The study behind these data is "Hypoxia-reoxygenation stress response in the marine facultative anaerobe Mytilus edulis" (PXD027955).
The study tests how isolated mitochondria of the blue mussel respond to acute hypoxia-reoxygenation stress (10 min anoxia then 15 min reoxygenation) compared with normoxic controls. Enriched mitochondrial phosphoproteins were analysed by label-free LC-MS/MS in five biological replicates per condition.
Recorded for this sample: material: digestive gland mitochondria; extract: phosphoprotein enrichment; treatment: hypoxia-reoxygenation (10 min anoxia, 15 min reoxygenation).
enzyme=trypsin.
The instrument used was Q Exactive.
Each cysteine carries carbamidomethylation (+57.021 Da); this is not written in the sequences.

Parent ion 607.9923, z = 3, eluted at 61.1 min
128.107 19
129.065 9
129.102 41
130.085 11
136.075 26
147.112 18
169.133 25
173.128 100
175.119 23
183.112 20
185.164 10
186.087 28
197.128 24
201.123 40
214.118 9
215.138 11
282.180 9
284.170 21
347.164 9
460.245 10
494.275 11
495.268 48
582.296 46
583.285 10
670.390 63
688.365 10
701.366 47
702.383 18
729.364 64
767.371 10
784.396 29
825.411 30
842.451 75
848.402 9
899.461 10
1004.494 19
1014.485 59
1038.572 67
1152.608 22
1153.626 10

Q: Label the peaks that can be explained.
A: 129.065 int. AG | 129.102 y1-H2O | 130.085 y1-NH3 | 147.112 y1 | 169.133 int. PV-CO | 173.128 a2 | 183.112 b2-H2O | 186.087 int. NA | 197.128 int. PV | 201.123 b2 | 214.118 int. VN | 282.180 b3-H2O | 284.170 y2 | 495.268 y4 | 582.296 y5 | 729.364 y6 | 767.371 b8-NH3 | 784.396 b8 | 825.411 y7-NH3 | 842.451 y7 | 1038.572 y9 | 1152.608 y10

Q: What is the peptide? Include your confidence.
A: VTVNAGQNPVIFSPNHK
Probability: 99%